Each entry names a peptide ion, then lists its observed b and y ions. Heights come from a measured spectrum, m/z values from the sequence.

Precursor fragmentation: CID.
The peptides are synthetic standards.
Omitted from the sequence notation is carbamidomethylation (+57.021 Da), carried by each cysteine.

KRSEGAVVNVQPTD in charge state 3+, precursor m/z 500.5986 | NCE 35
[235.0925,0.01] (y2);[315.1719,0.02] (b6(2+));[332.1452,0.39] (y3);[364.7061,0.04] (b7(2+));[414.2403,0.07] (b8(2+));
[460.2038,0.02] (y4);[471.2618,0.03] (b9(2+));[520.7960,0.07] (b10(2+));[584.8253,1.00] (b11(2+));[633.3517,0.03] (b12(2+));
[683.8755,0.26] (b13(2+));[728.4050,0.02] (b7);[827.4734,0.02] (b8)

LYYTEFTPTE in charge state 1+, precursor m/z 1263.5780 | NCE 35
[447.2086,0.10] (y4);[541.2657,0.06] (b4);[594.2770,0.06] (y5);[670.3083,0.12] (b5);[723.3196,0.04] (y6);
[817.3767,0.18] (b6);[824.3672,0.12] (y7);[918.4244,1.00] (b7);[987.4305,0.10] (y8);[1015.4771,0.06] (b8);
[1116.5248,0.24] (b9)

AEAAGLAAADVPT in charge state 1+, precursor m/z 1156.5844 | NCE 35
[584.3038,0.01] (b7);[655.3409,0.03] (b8);[726.3781,0.04] (b9);[841.4050,0.13] (b10);[940.4734,1.00] (b11);
[1037.5262,0.08] (b12)

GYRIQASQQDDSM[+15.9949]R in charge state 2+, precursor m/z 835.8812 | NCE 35
[409.1864,0.29] (y3);[524.2133,0.29] (y4);[1147.5491,0.71] (b10);[1262.5760,1.00] (b11)

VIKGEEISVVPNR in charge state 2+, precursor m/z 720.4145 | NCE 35
[289.1619,0.01] (y2);[341.2547,0.02] (b3);[385.2263,0.01] (b7(2+));[386.2146,0.46] (y3);[398.2762,0.02] (b4);
[457.2587,0.02] (y8(2+));[478.2766,0.08] (b9(2+));[485.2831,0.38] (y4);[527.3188,0.06] (b5);[584.3515,0.10] (y5);
[614.3383,1.00] (y11(2+));[633.3586,0.02] (b12(2+));[656.3614,0.14] (b6);[670.8802,0.07] (y12(2+));[671.3835,0.38] (y6);
[769.4454,0.15] (b7);[784.4676,0.17] (y7);[856.4775,0.05] (b8);[913.5101,0.20] (y8);[955.5459,0.21] (b9);
[1042.5527,0.10] (y9);[1054.6143,0.43] (b10);[1099.5742,0.50] (y10);[1227.6692,0.09] (y11);[1265.7100,0.01] (b12)

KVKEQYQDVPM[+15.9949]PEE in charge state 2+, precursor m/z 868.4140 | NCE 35
[356.2656,0.02] (b3);[374.1558,0.26] (y3);[485.3082,0.01] (b4);[521.1912,0.02] (y4);[613.3668,0.03] (b5);
[618.2440,0.57] (y5);[681.8397,0.06] (b11(2+));[717.3124,0.18] (y6);[730.3661,0.01] (b12(2+));[754.8323,0.01] (y12(2+));
[776.4301,0.07] (b6);[794.8875,0.24] (b13(2+));[804.3665,0.04] (y13(2+));[832.3393,0.02] (y7);[904.4887,0.08] (b7);
[960.3979,0.02] (y8);[1019.5156,0.25] (b8);[1118.5841,1.00] (b9);[1123.4612,0.03] (y9);[1215.6368,0.03] (b10);
[1362.6722,0.27] (b11);[1380.5624,0.02] (y11);[1508.6573,0.02] (y12)

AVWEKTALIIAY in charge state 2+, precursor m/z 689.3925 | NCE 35
[253.1183,0.16] (y2);[357.1921,0.01] (b3);[366.2024,0.27] (y3);[479.2864,0.12] (y4);[486.2347,0.05] (b4);
[506.7949,0.19] (b9(2+));[563.3370,0.87] (b10(2+));[592.3705,0.13] (y5);[598.8555,0.77] (b11(2+));[604.3397,0.20] (y10(2+));
[614.3297,0.05] (b5);[653.8739,0.05] (y11(2+));[663.4076,0.05] (y6);[715.3774,0.03] (b6);[764.4553,0.02] (y7);
[786.4145,0.17] (b7);[892.5502,0.04] (y8);[899.4985,0.25] (b8);[1012.5826,1.00] (b9);[1021.5928,0.03] (y9);
[1125.6666,0.38] (b10);[1196.7037,0.04] (b11);[1207.6721,0.02] (y10)

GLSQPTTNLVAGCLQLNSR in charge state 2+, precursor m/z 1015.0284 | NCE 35
[376.1939,0.11] (y3);[386.2034,0.03] (b4);[489.2780,0.16] (y4);[559.2928,0.02] (y10(2+));[584.3038,0.03] (b6);
[617.3365,0.22] (y5);[685.3515,0.04] (b7);[723.3801,0.01] (y13(2+));[730.4206,0.22] (y6);[799.3945,0.04] (b8);
[822.4303,0.71] (y15(2+));[886.4596,0.15] (y16(2+));[890.4512,0.18] (y7);[912.4785,0.16] (b9);[929.9756,0.23] (y17(2+));
[947.4727,1.00] (y8);[986.5176,0.01] (y18(2+));[1018.5098,0.21] (y9);[1082.5841,0.23] (b11);[1117.5782,0.68] (y10);
[1139.6055,0.03] (b12);[1230.6624,0.22] (y11);[1299.6361,0.10] (b13);[1344.7052,0.30] (y12);[1412.7202,0.10] (b14);
[1445.7529,0.15] (y13);[1540.7788,0.10] (b15);[1546.8007,0.08] (y14);[1643.8534,0.56] (y15);[1653.8629,0.12] (b16);
[1767.9058,0.08] (b17);[1854.9379,0.04] (b18)

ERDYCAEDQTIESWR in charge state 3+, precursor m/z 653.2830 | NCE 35
[345.6821,0.04] (y5(2+));[361.1983,0.13] (y2);[362.6396,0.04] (b5(2+));[396.2060,0.04] (y6(2+));[398.1581,0.06] (b6(2+));
[448.2303,0.40] (y3);[460.2352,0.04] (y7(2+));[462.6794,0.13] (b7(2+));[517.7487,0.06] (y8(2+));[520.1929,0.10] (b8(2+));
[564.2413,0.06] (b4);[577.2729,1.00] (y4);[582.2700,0.04] (y9(2+));[584.2222,0.17] (b9(2+));[617.7886,0.12] (y10(2+));
[634.7460,0.46] (b10(2+));[690.3569,0.62] (y5);[691.2881,0.87] (b11(2+));[697.8039,0.02] (y11(2+));[724.2719,0.08] (b5);
[755.8094,0.44] (b12(2+));[791.4046,0.37] (y6);[795.3090,0.12] (b6);[799.3254,0.23] (b13(2+));[892.3651,0.15] (b14(2+));
[914.8996,0.06] (y14(2+));[919.4632,0.06] (y7);[924.3516,0.17] (b7);[1034.4901,0.06] (y8);[1039.3785,0.08] (b8);
[1167.4371,0.06] (b9);[1268.4849,0.02] (b10)